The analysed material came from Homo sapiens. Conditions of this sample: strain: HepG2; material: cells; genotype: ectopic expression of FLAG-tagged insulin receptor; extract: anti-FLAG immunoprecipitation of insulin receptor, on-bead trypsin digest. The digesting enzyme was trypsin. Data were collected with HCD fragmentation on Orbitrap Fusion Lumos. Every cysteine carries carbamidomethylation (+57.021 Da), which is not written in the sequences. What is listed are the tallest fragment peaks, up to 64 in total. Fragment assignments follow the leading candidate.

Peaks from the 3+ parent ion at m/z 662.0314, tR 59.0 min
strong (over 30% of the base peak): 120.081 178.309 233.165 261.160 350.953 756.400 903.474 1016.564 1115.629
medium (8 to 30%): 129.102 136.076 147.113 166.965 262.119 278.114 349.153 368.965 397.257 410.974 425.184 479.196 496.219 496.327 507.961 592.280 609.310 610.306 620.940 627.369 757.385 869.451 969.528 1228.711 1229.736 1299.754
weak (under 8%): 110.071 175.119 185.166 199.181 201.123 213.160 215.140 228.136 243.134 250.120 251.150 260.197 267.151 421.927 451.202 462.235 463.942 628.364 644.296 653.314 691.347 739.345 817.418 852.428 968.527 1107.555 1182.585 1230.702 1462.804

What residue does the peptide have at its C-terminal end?
K, lysine.

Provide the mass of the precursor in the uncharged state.
In daltons, 1983.072, from (m/z − 1.00728) × 3.

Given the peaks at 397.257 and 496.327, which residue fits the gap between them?
Here the gap is 99.070, a match for valine (V) with its residue mass of 99.068.

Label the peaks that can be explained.
147.113 y1 +K; 260.197 y2 +L; 397.257 y3 +H; 496.327 y4 +V; 627.369 y5 +M; 756.400 y6 +E; 903.474 y7 +F; 1016.564 y8 +I; 1115.629 y9 +V; 1228.711 y10 +L; 1299.754 y11 +A; 1462.804 y12 +Y; 261.160 b2 +LF; 869.451 b7; 968.527 b8 +V; 129.102 y1-H2O; 739.345 b6-NH3; 852.428 b7-NH3; 233.165 a2; 185.166 int LV-CO; 213.160 int LV; 250.120 int NY-CO; 251.150 int HL; 262.119 int FN; 278.114 int NY; 349.153 int NYA; 425.184 int FNY; 462.235 int NYAL; 496.219 int FNYA; 110.071 Imm-H; 120.081 Imm-F; 136.076 Imm-Y

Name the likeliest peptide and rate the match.
1. LFFNYALVIFEMVHLK - 0.99

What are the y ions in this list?
y1, y2, y3, y4, y5, y6, y7, y8, y9, y10, y11 and y12.

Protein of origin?
Insulin receptor (INSR, P06213), residues 114 to 129.